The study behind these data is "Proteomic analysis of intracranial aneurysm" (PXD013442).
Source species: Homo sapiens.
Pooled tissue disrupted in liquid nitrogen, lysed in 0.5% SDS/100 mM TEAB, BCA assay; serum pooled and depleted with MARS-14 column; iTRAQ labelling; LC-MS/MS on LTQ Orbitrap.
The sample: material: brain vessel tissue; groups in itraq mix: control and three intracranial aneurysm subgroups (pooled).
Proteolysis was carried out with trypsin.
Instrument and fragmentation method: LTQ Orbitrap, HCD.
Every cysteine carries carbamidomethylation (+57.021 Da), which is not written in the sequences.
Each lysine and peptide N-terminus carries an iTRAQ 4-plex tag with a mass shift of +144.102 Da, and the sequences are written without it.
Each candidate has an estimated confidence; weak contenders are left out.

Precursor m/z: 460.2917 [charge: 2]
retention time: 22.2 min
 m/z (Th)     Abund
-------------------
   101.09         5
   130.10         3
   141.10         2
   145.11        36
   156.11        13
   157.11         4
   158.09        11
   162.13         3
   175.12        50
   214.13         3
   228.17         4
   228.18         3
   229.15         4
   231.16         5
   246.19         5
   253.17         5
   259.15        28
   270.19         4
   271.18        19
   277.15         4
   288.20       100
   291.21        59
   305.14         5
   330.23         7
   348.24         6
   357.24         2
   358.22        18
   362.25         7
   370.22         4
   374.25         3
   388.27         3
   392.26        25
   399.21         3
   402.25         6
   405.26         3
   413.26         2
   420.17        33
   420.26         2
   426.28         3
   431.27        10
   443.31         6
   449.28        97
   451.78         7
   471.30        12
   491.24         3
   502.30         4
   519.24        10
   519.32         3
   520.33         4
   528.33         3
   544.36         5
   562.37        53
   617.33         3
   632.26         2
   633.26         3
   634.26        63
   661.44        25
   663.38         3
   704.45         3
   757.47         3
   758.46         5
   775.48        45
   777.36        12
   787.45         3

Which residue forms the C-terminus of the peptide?
Lysine, symbol K.

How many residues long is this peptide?
7 residues in total.

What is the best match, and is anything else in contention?
AAALGTK
Estimated probability: 99%

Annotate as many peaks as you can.
whole tag at 145.11, y1 at 291.21, a3 at 330.23, b3 at 358.22, y2-18 at 374.25, y2 at 392.26, y3-18 at 431.27, a4 at 443.31, y3 at 449.28, parent-17^2 at 451.78, b4 at 471.30, b5 at 528.33, y4-18 at 544.36, y4 at 562.37

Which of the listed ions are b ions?
b3, b4 and b5.

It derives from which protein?
Replication factor C subunit 1 (RFC1, P35251), residues 462 to 468.

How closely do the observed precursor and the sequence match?
m/z (calc) = 460.2944; error = -5.8 ppm.

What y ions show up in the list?
y1, y2, y3 and y4.